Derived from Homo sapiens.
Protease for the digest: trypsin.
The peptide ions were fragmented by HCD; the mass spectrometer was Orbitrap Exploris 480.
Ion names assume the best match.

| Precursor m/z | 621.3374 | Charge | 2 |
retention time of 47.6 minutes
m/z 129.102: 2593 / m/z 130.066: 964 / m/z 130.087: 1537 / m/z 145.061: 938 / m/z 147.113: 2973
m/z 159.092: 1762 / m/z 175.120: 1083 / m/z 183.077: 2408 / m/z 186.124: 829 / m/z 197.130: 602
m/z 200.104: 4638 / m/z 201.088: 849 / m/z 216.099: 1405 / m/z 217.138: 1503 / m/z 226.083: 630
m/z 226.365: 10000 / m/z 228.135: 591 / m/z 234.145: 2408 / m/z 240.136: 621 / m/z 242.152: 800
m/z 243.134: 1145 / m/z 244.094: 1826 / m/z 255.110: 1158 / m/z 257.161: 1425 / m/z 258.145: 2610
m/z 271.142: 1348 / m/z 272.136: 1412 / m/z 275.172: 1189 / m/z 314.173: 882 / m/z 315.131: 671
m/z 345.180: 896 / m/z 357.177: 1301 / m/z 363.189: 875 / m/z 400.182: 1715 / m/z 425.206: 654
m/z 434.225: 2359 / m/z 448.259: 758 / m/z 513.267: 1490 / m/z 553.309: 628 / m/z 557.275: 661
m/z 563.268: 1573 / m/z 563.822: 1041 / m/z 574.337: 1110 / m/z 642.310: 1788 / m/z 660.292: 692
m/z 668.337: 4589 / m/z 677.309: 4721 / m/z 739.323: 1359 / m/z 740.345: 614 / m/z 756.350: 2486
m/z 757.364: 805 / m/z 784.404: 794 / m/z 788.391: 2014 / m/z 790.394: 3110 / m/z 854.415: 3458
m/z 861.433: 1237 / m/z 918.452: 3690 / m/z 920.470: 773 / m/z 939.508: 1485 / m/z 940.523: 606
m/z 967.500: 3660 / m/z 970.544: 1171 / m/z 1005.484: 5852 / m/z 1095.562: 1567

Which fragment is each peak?
- y1 +K, 147.113
- y2 +Q, 275.172
- y4 +WL, 574.337
- y8, 970.544
- y9^2 +R, 563.822
- b2 +DR, 272.136
- b5 +PLA, 553.309
- b6 +D, 668.337
- b7 +W, 854.415
- b8 +L, 967.500
- b9 +Q, 1095.562
- y1-H2O, 129.102
- y1-NH3, 130.087
- y2-H2O, 257.161
- y2-NH3, 258.145
- b2-NH3, 255.110
- a8, 939.508
- imm(W), 159.092

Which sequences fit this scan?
{"DRPLADWLQK": "99%"}
Likely co-fragmented peptide: AQAELENVSGALNEAESK, charge 3, m/z 620.64; its peaks: b2 200.104, y2 234.145, b3 271.142, y3 363.189, b4 400.182, y4 434.225, b5 513.267, y5 563.268, b6 642.310, y6 677.309, b7 756.350, y7 790.394, y8 861.433, y9 918.452, y10 1005.484